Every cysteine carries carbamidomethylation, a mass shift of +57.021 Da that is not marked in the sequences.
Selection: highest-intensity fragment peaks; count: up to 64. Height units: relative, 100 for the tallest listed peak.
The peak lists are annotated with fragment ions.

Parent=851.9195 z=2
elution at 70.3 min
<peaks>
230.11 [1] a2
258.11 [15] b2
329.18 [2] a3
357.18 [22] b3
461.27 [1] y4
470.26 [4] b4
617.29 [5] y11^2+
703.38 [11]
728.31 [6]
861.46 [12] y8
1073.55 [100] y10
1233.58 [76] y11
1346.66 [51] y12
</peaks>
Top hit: [Carbamyl]-DVVICPDASLEDAKK 0.40
Precursor neutral mass: 1701.824 Da

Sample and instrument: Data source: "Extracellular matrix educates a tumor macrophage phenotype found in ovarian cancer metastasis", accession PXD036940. The specimen is from Homo sapiens. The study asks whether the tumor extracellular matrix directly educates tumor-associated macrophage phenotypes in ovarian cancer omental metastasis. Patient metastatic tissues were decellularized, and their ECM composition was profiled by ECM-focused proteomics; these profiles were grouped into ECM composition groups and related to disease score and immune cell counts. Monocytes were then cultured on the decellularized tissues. Proteins were subjected to digestion with trypsin. The data come from Q Exactive.